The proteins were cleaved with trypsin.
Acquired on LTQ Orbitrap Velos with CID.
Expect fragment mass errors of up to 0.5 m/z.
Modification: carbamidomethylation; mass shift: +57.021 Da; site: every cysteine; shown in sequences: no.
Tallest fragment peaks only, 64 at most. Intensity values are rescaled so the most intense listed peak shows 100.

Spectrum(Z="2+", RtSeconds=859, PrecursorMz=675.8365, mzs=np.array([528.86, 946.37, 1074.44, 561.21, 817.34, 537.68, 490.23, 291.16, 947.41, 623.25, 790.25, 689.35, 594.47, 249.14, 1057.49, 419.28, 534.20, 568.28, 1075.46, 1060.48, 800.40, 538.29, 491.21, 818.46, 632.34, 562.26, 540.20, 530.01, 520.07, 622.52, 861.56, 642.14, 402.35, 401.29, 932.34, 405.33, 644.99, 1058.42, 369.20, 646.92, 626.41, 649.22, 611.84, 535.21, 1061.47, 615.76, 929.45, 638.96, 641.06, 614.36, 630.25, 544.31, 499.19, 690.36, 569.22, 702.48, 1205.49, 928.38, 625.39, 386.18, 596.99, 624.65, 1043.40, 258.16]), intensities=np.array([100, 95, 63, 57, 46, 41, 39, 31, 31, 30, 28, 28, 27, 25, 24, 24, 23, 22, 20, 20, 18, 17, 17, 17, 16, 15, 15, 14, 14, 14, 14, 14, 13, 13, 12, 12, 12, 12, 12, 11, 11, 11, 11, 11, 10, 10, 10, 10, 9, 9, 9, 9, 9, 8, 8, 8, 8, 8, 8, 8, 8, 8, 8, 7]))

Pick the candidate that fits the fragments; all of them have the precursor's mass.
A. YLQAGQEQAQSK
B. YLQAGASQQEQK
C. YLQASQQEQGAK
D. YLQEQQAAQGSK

Best fit: D

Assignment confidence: very high
Assigned peaks: 249.14 (a2); 291.16 (y3); 419.28 (y4); 490.23 (y5); 491.21 (y5+i); 528.86 (y10-H2O²⁺); 534.20 (b4); 535.21 (b4+i); 537.68 (y10²⁺); 561.21 (y6); 562.26 (y6+i); 594.47 (y11²⁺); 689.35 (y7); 690.36 (y7+i); 790.25 (b6); 817.34 (y8); 818.46 (y8+i); 928.38 (y9-H2O); 932.34 (b8); 946.37 (y9); 947.41 (y9+i); 1043.40 (b9-NH3); 1057.49 (y10-NH3); 1058.42 (y10-NH3+i); 1060.48 (b9); 1061.47 (b9+i); 1074.44 (y10); 1075.46 (y10+i)